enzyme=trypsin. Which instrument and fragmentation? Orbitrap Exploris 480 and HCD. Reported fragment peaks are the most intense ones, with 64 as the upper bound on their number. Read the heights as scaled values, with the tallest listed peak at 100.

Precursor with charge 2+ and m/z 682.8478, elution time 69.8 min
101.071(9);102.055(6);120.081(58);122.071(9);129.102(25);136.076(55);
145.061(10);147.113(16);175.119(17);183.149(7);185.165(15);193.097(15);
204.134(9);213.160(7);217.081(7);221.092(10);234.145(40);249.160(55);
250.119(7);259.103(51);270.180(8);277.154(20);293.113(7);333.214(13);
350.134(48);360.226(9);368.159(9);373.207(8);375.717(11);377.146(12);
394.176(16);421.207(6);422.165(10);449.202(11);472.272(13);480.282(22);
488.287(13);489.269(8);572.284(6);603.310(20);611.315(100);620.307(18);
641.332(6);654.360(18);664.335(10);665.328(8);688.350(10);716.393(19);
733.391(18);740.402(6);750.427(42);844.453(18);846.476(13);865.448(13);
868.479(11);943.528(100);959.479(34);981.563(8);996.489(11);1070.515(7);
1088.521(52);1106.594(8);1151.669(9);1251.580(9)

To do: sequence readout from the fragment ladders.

With m/z 682.8478 and charge 2+, the precursor has a neutral mass of 1363.681 Da.

y ladder, starting at 19.018 for water plus a proton, read from the C-terminus:
y1 147.113: +128.095 = K
y2 204.134: +57.021 = G
y ion 360.226: +156.092 = perhaps R, or G + V (order unknown)
y ion 489.269: +129.043 = E
y ion 620.307: +131.038 = M
y ion 733.391: +113.084 = L/I
y ion 846.476: +113.085 = L/I
y ion 943.528: +97.052 = P
y ion 1106.594: +163.066 = Y
Taking the last y ion from MH+ leaves 258.09 = a mass that would fit E + E

Take a proton (1.007) as the start and read the b series from the N-terminus:
b2 145.061: +144.054 = perhaps G + S (order unknown)
b3 259.103: +114.042 = N
b4 422.165: +163.062 = Y

Combined: {144.054}NYPLLME{156.092}GK. These steps give only the mass of each gap. Each L may be isoleucine.

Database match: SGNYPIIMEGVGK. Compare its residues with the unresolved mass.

The gap of 144.054 is SG, calculated 144.053.
The gap of 156.092 is GV, calculated 156.090.
The peptide's calculated mass is 1363.681 Da.

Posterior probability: 0.99
What each peak is: {"y1": 147.113, "y2": 204.134, "y4": 360.226, "y5": 489.269, "y6": 620.307, "y7": 733.391, "y8": 846.476, "y9": 943.528, "y9(2+)": 472.272, "y10": 1106.594, "b2": 145.061, "b3": 259.103, "b4": 422.165, "y1-18": 129.102, "int(PIIMEG)": 641.332, "E immonium": 102.055, "Y immonium": 136.076}
Apparently also in the isolation window: LYEDQLDALER/2 at m/z 682.84, with y1 175.119, b2 277.154, y5 603.310, y6 716.393, y7 844.453, y8 959.479, y9 1088.521, y10 1251.580